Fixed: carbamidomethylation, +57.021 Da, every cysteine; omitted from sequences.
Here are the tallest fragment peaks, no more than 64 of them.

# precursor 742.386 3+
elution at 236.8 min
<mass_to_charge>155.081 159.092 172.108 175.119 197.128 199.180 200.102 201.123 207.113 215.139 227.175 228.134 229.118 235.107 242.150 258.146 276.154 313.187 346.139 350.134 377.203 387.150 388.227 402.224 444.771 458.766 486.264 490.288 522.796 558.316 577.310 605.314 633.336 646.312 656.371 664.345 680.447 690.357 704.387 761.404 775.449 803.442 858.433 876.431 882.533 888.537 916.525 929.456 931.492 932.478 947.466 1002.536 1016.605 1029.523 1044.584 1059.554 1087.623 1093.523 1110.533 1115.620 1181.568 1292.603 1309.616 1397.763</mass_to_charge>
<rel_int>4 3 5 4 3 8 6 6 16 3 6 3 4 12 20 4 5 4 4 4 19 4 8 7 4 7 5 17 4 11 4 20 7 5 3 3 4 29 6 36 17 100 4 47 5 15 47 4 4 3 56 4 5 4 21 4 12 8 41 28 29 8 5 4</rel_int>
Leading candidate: TRDIFGLLQAYADGVDLTEK
Estimated confidence: almost certain, 99%
Elemental formula: C99H157N25O33 | Organism: Homo sapiens | Stretches of unproven order: T1-I4, E19-K20
Fragment ions: y2 at 276.154, y3 at 377.203, y4 at 490.288, y5 at 605.314, y6 at 704.387, y7 at 761.404, y8 at 876.431, y9 at 947.466, y10 at 1110.533, y11 at 1181.568, y12 at 1309.616, b4 at 486.264, b5 at 633.336, b6 at 690.357, b7 at 803.442, b7++ at 402.224, b8 at 916.525, b8++ at 458.766, b9 at 1044.584, b9++ at 522.796, b10 at 1115.620, b10++ at 558.316, y2-H2O at 258.146, y9-H2O at 929.456, y12-NH3 at 1292.603, y12-H2O++ at 646.312, a7 at 775.449, a10 at 1087.623, int(QA-CO) at 172.108, int(LT-H2O) at 197.128, int(LL-CO) at 199.180, int(QA) at 200.102, int(DI-CO) at 201.123, int(AY-CO) at 207.113, int(LT) at 215.139, int(LL) at 227.175, int(DI) at 229.118, int(AY) at 235.107, int(LQ) at 242.150, int(LQA) at 313.187, int(YAD) at 350.134, int(DGVD) at 387.150

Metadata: Taxonomy: Homo sapiens. Experimental condition: material: high-grade serous ovarian tumour tissue; clinical group: high-grade serous ovarian cancer. enzyme=trypsin. Tandem mass spectra were obtained by HCD.